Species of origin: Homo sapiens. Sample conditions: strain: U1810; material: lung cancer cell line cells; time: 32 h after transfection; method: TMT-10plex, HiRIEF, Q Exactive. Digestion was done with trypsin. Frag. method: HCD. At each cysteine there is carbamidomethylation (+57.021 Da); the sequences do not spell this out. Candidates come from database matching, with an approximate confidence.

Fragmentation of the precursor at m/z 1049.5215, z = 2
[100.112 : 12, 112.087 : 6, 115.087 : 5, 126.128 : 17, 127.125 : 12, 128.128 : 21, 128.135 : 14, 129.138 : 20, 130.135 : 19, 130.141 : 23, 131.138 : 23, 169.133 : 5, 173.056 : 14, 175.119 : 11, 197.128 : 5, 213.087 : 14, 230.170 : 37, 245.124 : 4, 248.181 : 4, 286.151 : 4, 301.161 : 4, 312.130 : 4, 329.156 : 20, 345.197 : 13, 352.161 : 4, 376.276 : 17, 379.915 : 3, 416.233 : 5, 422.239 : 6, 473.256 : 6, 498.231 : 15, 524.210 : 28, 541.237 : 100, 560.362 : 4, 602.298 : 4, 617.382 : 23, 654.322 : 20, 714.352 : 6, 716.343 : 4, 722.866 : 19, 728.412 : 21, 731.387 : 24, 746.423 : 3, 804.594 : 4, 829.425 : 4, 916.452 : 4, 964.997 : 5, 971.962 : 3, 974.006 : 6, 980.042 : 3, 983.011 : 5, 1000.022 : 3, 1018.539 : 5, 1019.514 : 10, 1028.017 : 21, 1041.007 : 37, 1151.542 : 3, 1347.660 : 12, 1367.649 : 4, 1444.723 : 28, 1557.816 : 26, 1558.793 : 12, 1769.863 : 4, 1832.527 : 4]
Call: (carb)-ERPDLPPVQYEPVLCSR
Match confidence: secure
Elemental formula: C91H144N26O29S
Precursor error: -1.4 ppm
Bond coverage: 8 of 16
Protein's organism: Homo sapiens
Observed mass: 2097.028 Da
Fragment ions: b4 = 541.24, precursor-NH3²⁺ = 1041.01, b4-NH3 = 524.21, y12 = 1444.72, y13 = 1557.82, y6 = 731.39, b5 = 654.32, b2 = 329.16, y12²⁺ = 722.87, b1 = 173.06, int(PD) = 213.09, y11 = 1347.66, y1 = 175.12, immonium R-NH3 = 112.09, int(PPVQ) = 422.24, int(PV-CO) = 169.13, int(PV) = 197.13, a2 = 301.16, b11 = 1367.65, y2-NH3 = 245.12, b2-NH3 = 312.13, y9 = 1151.54